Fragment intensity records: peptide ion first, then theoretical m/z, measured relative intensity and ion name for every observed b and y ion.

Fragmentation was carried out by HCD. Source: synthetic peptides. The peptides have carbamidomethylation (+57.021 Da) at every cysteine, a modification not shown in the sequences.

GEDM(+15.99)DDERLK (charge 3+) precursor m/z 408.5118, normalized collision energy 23
{147.113, 2} <y1>; {187.071, 16} <b2>; {208.653, 1} <y3 2+>; {260.197, 1} <y2>;
{273.174, 8} <y4 2+>; {302.098, 1} <b3>; {330.687, 3} <y5 2+>; {388.201, 4} <y6 2+>;
{416.298, 1} <y3>; {449.134, 1} <b4>; {461.719, 11} <y7 2+>; {519.232, 100} <y8 2+>;
{545.341, 2} <y4>; {583.753, 2} <y9 2+>; {660.367, 1} <y5>; {679.188, 1} <b6>;
{775.394, 3} <y6>

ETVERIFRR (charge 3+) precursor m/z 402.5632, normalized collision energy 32
{175.119, 100} <y1>; {239.648, 4} <y3 2+>; {296.190, 11} <y4 2+>; {374.240, 8} <y5 2+>;
{438.762, 12} <y6 2+>; {488.296, 30} <y7 2+>; {516.285, 26} <b8 2+>; {538.820, 29} <y8 2+>;
{591.373, 4} <y4>

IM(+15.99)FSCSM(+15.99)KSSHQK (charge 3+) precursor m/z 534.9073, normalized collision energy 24
{147.113, 3} <y1>; {261.127, 16} <b2>; {275.171, 3} <y2>; {408.195, 3} <b3>;
{554.747, 2} <y9 2+>; {586.294, 3} <y5>; {598.263, 12} <y10 2+>; {664.775, 4} <b11 2+>;
{671.798, 100} <y11 2+>; {728.805, 2} <b12 2+>; {745.315, 34} <y12 2+>

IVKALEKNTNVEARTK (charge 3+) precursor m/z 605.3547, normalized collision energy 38
{213.160, 22} <b2>; {404.262, 8} <y3>; {412.292, 15} <b4>; {475.299, 49} <y4>;
{516.775, 8} <y9 2+>; {580.823, 26} <y10 2+>; {604.341, 59} <y5>; {645.344, 21} <y11 2+>;
{701.886, 36} <y12 2+>; {703.410, 36} <y6>; {737.405, 98} <y13 2+>; {801.452, 100} <y14 2+>;
{817.453, 26} <y7>; {850.986, 20} <y15 2+>; {918.500, 34} <y8>; {1032.543, 50} <y9>;
{1160.638, 14} <y10>

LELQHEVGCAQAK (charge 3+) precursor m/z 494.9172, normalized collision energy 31
{147.113, 26} <y1>; {218.150, 19} <y2>; {243.134, 61} <b2>; {346.208, 4} <y3>;
{375.693, 8} <b6 2+>; {417.246, 11} <y4>; {500.237, 100} <y9 2+>; {564.267, 15} <y10 2+>;
{577.276, 11} <y5>; {620.809, 83} <y11 2+>; {634.298, 58} <y6>; {685.330, 82} <y12 2+>;
{733.366, 37} <y7>; {750.378, 9} <b6>; {862.409, 29} <y8>; {999.468, 29} <y9>

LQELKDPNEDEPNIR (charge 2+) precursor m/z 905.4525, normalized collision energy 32
{175.119, 5} <y1>; {242.150, 30} <b2>; {288.203, 1} <y2>; {371.193, 41} <b3>;
{484.277, 8} <b4>; {499.299, 22} <y4>; {542.257, 4} <y9 2+>; {599.770, 1} <y10 2+>;
{612.372, 1} <b5>; {628.341, 24} <y5>; {663.818, 8} <y11 2+>; {720.360, 7} <y12 2+>;
{727.398, 23} <b6>; {743.368, 6} <y6>; {784.881, 5} <y13 2+>; {848.910, 2} <y14 2+>;
{872.411, 3} <y7>; {986.454, 4} <y8>; {1083.506, 100} <y9>; {1182.564, 4} <b10>;
{1198.533, 36} <y10>; {1311.606, 2} <b11>; {1326.628, 15} <y11>; {1439.713, 6} <y12>